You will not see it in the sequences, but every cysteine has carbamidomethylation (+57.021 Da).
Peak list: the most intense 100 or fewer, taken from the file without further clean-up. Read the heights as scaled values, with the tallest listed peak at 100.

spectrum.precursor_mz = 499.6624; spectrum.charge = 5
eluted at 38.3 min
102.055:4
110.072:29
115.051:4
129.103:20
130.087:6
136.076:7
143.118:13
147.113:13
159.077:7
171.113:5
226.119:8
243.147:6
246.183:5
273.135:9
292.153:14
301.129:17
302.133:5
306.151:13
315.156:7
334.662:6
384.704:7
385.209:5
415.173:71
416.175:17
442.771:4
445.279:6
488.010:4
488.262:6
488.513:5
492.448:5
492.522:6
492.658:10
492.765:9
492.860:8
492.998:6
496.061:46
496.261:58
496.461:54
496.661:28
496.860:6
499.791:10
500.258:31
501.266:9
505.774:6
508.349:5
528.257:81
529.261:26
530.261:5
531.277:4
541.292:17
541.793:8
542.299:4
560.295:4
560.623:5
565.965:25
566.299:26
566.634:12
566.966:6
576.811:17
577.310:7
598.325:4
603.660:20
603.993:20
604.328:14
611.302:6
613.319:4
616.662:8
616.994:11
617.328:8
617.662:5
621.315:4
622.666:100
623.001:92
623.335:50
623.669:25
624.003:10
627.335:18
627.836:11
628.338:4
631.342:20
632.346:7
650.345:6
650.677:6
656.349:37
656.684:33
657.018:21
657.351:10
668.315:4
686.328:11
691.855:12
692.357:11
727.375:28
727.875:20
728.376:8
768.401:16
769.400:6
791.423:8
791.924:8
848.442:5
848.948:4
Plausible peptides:
1. HYGGLTGLNKAETAAKHGEAQ(+0.98)VKI | 0.90
PTMs: deamidation on Q21; Chemical formula: C109H176N32O35; Calculated mass: 2493.2976 Da; Precursor error: -8.8 ppm; Matched intensity: 79%
Peak labels:
mz,ion
102.055,Imm-E
110.072,Imm-H
136.076,Imm-Y
273.135,a2
301.129,b2
302.133,internal AET
306.151,b6-H2O^2+
315.156,b6^2+
334.662,b7-H2O^2+
415.173,b4
416.175,b4 isotope
496.061,precursor-H2O^5+
496.261,precursor-NH3^5+
496.461,precursor-NH3^5+ isotope
496.661,precursor-NH3^5+ 2nd isotope
496.860,precursor-NH3^5+ 3rd isotope
500.258,a5
501.266,a5 isotope
505.774,y9^2+
528.257,b5
529.261,b5 isotope
530.261,b5 2nd isotope
541.292,y10^2+
541.793,y10^2+ isotope
542.299,y10^2+ 2nd isotope
565.965,y16^3+
566.299,y16^3+ isotope
566.634,y16^3+ 2nd isotope
566.966,y16^3+ 3rd isotope
576.811,y11^2+
577.310,y11^2+ isotope
603.660,y17^3+
603.993,y17^3+ isotope
604.328,y17^3+ 2nd isotope
611.302,b6-H2O
621.315,b12^2+
622.666,y18^3+
623.001,y18^3+ isotope
623.335,y18^3+ 2nd isotope
623.669,y18^3+ 3rd isotope
627.335,y12^2+
627.836,y12^2+ isotope
628.338,y12^2+ 2nd isotope
656.349,y19^3+
656.684,y19^3+ isotope
657.018,y19^3+ 2nd isotope
657.351,y19^3+ 3rd isotope
668.315,b7-H2O
686.328,b7
691.855,y13^2+
692.357,y13^2+ isotope
727.375,y14^2+
727.875,y14^2+ isotope
728.376,y14^2+ 2nd isotope
791.423,y15^2+
791.924,y15^2+ isotope
848.442,y16^2+
848.948,y16^2+ isotope

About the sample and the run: The sample under study is from Homo sapiens. The sample: strain: Jurkat; extract: K-GG peptide immunoprecipitation; method: SILAC triple labelling (light/medium/heavy), basic reversed-phase fractionation; fraction: basic reversed-phase fraction 8. Fragmentation method: HCD.